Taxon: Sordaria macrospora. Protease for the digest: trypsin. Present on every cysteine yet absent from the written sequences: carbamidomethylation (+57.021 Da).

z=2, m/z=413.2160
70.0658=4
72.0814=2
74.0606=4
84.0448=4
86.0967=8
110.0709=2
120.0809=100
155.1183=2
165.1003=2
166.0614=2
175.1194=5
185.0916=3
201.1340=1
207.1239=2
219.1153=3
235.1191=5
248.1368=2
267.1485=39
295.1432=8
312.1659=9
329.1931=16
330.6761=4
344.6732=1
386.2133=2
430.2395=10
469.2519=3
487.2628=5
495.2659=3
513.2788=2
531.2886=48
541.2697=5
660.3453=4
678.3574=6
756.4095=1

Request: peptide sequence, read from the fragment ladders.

Taking the precursor at m/z 413.2160 with its charge of 2+, we get a neutral mass of 824.417 Da.

y-ion ladder, read starting at the C-terminus, from H2O plus a proton (19.018):
y1 175.1194: +156.1016 = R
y3 329.1931: +154.0737 = a mass that would fit G + P
y4 430.2395: +101.0464 = T
y5 531.2886: +101.0491 = T
y6 678.3574: +147.0688 = F
Beyond the last y ion, up to the whole peptide (MH+): 147.07 = F

So far the sequence reads FFTT<gap 154.0737>R, with masses in place of the unread parts.

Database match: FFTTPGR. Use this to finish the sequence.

154.0737 Da is PG, whose residues add up to 154.074.
The peptide's calculated mass is 824.418 Da.

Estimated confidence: secure, 99%
Identified fragments: 120.0809 (immonium F), 531.2886 (y5), 267.1485 (a2), 329.1931 (y3), 430.2395 (y4), 312.1659 (y3-NH3), 295.1432 (b2), 678.3574 (y6), 175.1194 (y1), 70.0658 (immonium P), 330.6761 (y6-H2O^2+), 660.3453 (y6-H2O), 74.0606 (immonium T), 513.2788 (y5-H2O)